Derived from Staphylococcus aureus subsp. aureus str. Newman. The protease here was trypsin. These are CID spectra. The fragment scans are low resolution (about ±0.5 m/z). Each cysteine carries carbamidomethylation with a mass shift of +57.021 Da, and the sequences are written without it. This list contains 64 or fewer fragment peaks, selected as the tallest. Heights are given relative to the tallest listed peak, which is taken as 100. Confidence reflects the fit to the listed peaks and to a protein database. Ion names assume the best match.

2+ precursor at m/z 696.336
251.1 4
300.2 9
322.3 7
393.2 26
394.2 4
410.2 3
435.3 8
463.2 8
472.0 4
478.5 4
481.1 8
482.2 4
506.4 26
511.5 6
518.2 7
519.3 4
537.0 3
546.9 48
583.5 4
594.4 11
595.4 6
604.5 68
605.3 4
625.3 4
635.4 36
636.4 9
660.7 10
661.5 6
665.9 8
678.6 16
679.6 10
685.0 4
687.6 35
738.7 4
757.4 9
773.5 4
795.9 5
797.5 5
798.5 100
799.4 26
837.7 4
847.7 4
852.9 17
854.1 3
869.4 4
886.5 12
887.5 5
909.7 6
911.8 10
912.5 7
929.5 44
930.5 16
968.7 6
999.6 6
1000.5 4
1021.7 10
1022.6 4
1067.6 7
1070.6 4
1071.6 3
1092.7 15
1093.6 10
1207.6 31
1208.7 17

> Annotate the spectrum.
322.3,y2
393.2,y3
506.4,y4
635.4,y5
798.5,y6
929.5,y7
1092.7,y8
546.9,y8++
1207.6,y9
660.7,y10++
300.2,b3
463.2,b4
594.4,b5
757.4,b6
886.5,b7
999.6,b8
1070.6,b9
912.5,y7-NH3
435.3,a4
604.5,y9++ or b10++
687.6,parent-H2O++
394.2,y3 isotope
636.4,y5 isotope
799.4,y6 isotope
887.5,b7 isotope
930.5,y7 isotope
1000.5,b8 isotope
1093.6,y8 isotope
1208.7,y9 isotope

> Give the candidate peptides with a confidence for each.
ALDYMYEIAHR[+10.0083]
Certainty: 99%
Competing matches: none close

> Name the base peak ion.
The signal at m/z 798.5 corresponds to y6, namely the last 6 residues (YEIAHR), charge 1+.

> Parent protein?
Putative dipeptidase SAV1751 (SAV1751, Q7A2R1), residues 45 to 55.

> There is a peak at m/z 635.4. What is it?
The ion y5 gives the peak at m/z 635.4; it corresponds to the last 5 residues (EIAHR), charge 1+.

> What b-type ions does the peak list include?
b3, b4, b5, b6, b7, b8 and b9.